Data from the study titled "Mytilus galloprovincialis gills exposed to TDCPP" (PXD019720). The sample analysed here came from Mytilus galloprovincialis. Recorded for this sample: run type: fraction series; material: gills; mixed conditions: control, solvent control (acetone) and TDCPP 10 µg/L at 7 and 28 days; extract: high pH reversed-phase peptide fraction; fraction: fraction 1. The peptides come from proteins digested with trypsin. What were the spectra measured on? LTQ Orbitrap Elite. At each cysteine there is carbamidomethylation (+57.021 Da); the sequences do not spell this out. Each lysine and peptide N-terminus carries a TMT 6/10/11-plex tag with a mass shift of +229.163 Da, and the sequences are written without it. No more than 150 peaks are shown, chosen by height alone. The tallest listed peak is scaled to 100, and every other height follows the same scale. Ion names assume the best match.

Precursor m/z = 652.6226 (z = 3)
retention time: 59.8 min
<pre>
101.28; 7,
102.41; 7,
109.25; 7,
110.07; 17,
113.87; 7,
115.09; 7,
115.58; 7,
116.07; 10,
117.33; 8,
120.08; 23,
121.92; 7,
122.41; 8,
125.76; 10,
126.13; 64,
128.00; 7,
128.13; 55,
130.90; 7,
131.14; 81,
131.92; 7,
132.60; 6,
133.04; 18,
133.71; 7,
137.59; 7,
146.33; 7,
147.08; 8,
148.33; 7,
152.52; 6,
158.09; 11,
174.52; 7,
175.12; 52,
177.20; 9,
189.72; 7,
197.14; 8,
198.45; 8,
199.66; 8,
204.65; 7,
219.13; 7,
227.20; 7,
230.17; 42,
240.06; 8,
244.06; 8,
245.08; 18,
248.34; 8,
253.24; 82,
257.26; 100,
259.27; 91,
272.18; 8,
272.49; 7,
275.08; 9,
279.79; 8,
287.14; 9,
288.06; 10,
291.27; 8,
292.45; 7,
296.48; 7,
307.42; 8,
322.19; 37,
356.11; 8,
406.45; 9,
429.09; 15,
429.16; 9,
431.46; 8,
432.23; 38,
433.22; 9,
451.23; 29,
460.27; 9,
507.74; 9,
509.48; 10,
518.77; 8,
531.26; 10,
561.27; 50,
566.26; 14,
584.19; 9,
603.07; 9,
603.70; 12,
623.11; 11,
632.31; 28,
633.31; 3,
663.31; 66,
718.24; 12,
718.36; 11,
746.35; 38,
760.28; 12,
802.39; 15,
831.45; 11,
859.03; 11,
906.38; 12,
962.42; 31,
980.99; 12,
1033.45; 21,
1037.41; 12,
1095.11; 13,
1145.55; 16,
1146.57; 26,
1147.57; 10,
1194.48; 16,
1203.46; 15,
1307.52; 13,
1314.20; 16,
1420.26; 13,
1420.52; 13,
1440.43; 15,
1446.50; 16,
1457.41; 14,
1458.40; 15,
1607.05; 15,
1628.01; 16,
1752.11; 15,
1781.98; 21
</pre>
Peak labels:
y1 +R 175.12
y2 +F 322.19
y3 +E 451.23
y4 +D 566.26
y5 +P 663.31
b2 +SD 432.23
b3 +E 561.27
b4 +A 632.31
b5 +N 746.35
b6 +C 906.38
y1-NH3 158.09
y3-H2O 433.22
y6-NH3 802.39
y7-NH3 962.42
y8-NH3 1033.45
y10-NH3 1307.52
a5 718.36
imm. F 120.08
imm. C(cam) 133.04
cleaved tag 230.17
tag reporter 126.13
tag reporter 128.13
tag reporter 131.14
b4 13C 633.31
Top candidate: SDEANCACRPDEFR
Confidence: 0.99
Formula: C75[13C]4H123N24[15N]O29S2
Monoisotopic mass: 1954.8464 Da
Intensity explained: 41%
Protein match: Heparan sulfate proteoglycan 2 (Perlecan) (MGAL_10B082162, A0A8B6H9R0)
Location: 515-528
Order taken from the database: S1-D2, A7-R9